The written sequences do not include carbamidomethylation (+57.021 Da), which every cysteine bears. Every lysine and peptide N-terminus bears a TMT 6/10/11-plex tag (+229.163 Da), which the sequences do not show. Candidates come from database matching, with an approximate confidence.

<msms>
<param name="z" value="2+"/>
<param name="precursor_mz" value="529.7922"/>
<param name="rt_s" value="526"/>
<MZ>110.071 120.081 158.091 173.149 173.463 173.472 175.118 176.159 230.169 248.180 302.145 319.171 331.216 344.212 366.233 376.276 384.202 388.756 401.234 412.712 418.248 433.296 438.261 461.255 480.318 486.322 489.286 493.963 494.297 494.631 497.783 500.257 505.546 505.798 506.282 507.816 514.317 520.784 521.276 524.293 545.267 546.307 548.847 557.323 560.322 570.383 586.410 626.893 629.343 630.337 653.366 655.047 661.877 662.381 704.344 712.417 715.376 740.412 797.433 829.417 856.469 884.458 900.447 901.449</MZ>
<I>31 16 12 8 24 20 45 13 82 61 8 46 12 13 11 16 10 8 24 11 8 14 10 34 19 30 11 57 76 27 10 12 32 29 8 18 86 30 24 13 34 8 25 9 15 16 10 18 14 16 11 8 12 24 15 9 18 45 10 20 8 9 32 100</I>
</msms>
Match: NGIPEGSR (98%)
Molecular formula: C41[13C]4H76N13[15N]O15; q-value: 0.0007; Protein match: Putative voltage-gated protein (CTHT_0063760, G0SEH4); Residues: 234-241; Measured neutral mass: 1057.570 Da
Fragment ions:
514.317 → b3
230.169 → whole tag
319.171 → y3
740.412 → b5
175.118 → y1
545.267 → y5
520.784 → precursor-H2O^2
486.322 → a3
401.234 → b2
521.276 → precursor-NH3^2
715.376 → y7
344.212 → b1
158.091 → y1-NH3
797.433 → b6
884.458 → b7
712.417 → a5
856.469 → a7
302.145 → y3-NH3

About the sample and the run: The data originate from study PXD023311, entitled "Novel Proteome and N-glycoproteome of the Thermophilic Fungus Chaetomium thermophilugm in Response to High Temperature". The sample was sourced from Thermochaetoides thermophila. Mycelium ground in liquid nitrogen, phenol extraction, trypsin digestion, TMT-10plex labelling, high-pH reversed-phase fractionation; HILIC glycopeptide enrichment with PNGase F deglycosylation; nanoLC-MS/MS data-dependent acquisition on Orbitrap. Conditions of this sample: strain: CGMCC 3.17990; material: mycelium; medium: CCM medium; time: 3 days growth; temperature: 30, 50 and 55 °C mixed in one TMT set; fraction: 10. enzyme=trypsin. MS instrument: Q Exactive Plus | fragmentation: HCD.